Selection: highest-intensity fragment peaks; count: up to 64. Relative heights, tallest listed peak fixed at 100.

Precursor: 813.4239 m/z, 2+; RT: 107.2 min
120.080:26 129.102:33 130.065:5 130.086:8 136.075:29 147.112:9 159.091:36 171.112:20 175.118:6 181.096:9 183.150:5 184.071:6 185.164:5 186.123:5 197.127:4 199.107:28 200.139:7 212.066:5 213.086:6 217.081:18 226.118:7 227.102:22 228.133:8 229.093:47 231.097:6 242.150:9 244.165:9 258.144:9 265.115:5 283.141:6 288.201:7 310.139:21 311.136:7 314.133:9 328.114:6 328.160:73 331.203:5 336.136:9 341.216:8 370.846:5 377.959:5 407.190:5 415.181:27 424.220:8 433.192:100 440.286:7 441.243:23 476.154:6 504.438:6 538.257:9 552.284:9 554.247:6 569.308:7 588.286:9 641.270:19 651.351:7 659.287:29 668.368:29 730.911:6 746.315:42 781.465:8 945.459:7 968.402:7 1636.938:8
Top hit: NNVIQVIVSPEPTES - 0.99
PTMs: none | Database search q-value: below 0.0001 | Protein match: Ubiquitin domain-containing protein 1,Ubiquitin domain-containing protein 2 (MEDL_60501, A0A8S3V4E0) | Residues: 214-228 | Taxon: Mytilus edulis | Order taken from the database: P10-E11, T13-S15
Fragment ions:
336.136,y3
433.192,y4
659.287,y6
746.315,y7
229.093,b2
328.160,b3
441.243,b4
569.308,b5
668.368,b6
781.465,b7
217.081,y2-H2O
415.181,y4-H2O
641.270,y6-H2O
212.066,b2-NH3
311.136,b3-NH3
424.220,b4-NH3
552.284,b5-NH3
651.351,b6-NH3
171.112,PT-CO internal
181.096,PT-H2O internal
199.107,PT internal
200.139,QV-CO internal
213.086,TE-H2O internal
227.102,PE internal
228.133,QV internal
231.097,TE internal
242.150,IQ internal
314.133,SPE internal
341.216,VIQ internal
440.286,VIQV internal
554.247,PEPTE internal

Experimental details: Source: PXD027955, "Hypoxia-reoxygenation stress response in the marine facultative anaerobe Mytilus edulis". Material from Mytilus edulis was analysed. Enzymatic digestion was performed using trypsin. The instrument in this experiment was Q Exactive.